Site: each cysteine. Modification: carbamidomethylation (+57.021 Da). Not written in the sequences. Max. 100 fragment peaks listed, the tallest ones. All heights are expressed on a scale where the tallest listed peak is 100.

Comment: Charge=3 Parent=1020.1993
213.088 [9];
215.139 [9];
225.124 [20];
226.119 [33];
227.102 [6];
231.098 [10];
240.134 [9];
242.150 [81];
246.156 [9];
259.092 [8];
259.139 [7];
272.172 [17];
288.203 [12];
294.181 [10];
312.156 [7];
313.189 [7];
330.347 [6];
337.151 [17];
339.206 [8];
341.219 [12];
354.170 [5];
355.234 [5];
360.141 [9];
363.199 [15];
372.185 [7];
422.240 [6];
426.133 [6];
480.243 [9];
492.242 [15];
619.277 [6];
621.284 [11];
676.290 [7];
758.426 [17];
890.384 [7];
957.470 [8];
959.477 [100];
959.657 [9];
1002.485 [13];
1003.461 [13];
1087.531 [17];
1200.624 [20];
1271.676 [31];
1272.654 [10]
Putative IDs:
* LQVTEESVTGMKEELIALQPQLEESTR | high, 90%
Mass error: +7.2 ppm
Matched intensity: 61%
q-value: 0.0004
Observed mass: 3057.576 Da
Matched peaks:
m/z 213.088: int. TE-H2O
m/z 225.124: b2-NH3
m/z 226.119: int. QP
m/z 231.098: int. TE
m/z 242.150: b2
m/z 259.092: int. EE
m/z 259.139: y2-NH3
m/z 313.189: int. ALQ
m/z 339.206: int. LQP
m/z 341.219: b3
m/z 360.141: int. TEE
m/z 363.199: y3
m/z 480.243: y8²⁺
m/z 492.242: y4
m/z 621.284: y5
m/z 959.477: y8
m/z 1087.531: y9
m/z 1200.624: y10

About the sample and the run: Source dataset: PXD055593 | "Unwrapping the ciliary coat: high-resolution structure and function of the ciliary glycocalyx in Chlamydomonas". The sample was obtained from Chlamydomonas reinhardtii. Sample conditions: strain: M32; genotype: wild type; material: isolated cilia. Enzyme: trypsin. The peptide ions were fragmented by HCD; the mass spectrometer was Q Exactive HF.